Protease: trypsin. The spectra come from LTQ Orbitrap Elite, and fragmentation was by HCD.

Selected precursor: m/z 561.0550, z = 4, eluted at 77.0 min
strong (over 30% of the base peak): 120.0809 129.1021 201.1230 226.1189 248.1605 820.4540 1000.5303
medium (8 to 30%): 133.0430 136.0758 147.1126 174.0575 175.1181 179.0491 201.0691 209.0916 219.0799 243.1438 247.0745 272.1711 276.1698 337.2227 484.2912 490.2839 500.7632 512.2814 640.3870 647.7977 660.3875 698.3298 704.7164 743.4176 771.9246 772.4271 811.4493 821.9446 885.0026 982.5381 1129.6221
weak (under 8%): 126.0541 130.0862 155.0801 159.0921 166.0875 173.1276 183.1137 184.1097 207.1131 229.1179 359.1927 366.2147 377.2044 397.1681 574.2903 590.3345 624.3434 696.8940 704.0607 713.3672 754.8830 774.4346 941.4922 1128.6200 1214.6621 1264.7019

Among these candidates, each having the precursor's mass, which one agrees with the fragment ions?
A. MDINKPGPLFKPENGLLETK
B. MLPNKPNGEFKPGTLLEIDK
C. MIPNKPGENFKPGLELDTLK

MDINKPGPLFKPENGLLETK, choice A.

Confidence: confident
Peak assignments:
| m/z | ion |
|---|---|
| 120.08 | imm(F) |
| 129.10 | y1-H2O |
| 130.09 | y1-NH3 |
| 147.11 | y1 |
| 219.08 | a2 |
| 247.07 | b2 |
| 248.16 | y2 |
| 359.19 | y3-H2O |
| 377.20 | y3 |
| 490.28 | y4 |
| 500.76 | y9²⁺ |
| 660.39 | y6 |
| 704.06 | y19³⁺ |
| 743.42 | y13²⁺ |
| 771.92 | y14²⁺ |
| 772.43 | y14²⁺ isotope |
| 774.43 | y7 |
| 811.45 | y15-H2O²⁺ |
| 820.45 | y15²⁺ |
| 1000.53 | y9 |
| 1128.62 | y10 |